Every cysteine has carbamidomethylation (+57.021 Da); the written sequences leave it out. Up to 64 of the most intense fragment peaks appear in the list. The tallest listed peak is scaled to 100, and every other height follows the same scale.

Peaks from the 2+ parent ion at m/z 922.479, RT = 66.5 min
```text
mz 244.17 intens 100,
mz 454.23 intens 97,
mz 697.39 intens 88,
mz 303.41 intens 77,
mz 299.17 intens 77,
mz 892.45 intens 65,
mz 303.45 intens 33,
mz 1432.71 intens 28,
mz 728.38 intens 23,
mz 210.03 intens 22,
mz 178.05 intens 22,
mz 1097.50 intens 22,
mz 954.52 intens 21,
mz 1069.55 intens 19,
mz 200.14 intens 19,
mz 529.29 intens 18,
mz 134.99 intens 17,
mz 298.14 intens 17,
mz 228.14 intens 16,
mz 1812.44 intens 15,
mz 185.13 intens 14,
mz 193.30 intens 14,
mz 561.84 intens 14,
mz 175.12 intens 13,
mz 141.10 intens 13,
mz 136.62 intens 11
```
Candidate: ALNISEFDSGLPAIGDPK
Chance of being right: 90%
Explained intensity: 40%
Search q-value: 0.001
From protein: ATP-dependent RNA helicase (Dvir\GJ19298, B4M1G4)
Position in protein: 892-909
Protein's organism: Drosophila virilis
Measured neutral mass: 1842.943 Da
What each peak is:
```text
mz 244.17 intens 100 y2,
mz 454.23 intens 97 ?,
mz 697.39 intens 88 y7,
mz 303.41 intens 77 ?,
mz 299.17 intens 77 b3,
mz 892.45 intens 65 ?,
mz 303.45 intens 33 ?,
mz 1432.71 intens 28 y14,
mz 728.38 intens 23 ?,
mz 210.03 intens 22 ?,
mz 178.05 intens 22 ?,
mz 1097.50 intens 22 ?,
mz 954.52 intens 21 y10,
mz 1069.55 intens 19 y11,
mz 200.14 intens 19 ?,
mz 529.29 intens 18 ?,
mz 134.99 intens 17 ?,
mz 298.14 intens 17 ?,
mz 228.14 intens 16 ?,
mz 1812.44 intens 15 ?,
mz 185.13 intens 14 b2,
mz 193.30 intens 14 ?,
mz 561.84 intens 14 ?,
mz 175.12 intens 13 ?,
mz 141.10 intens 13 ?,
mz 136.62 intens 11 ?
```

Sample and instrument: The sample analysed here came from Drosophila virilis. Sample conditions: treatment: FLAG pull-down of MSL2vir-FLAG; extract: anti-FLAG affinity purification, on-bead tryptic digest. The digesting enzyme was trypsin. Fragmentation: HCD; instrument: Q Exactive HF.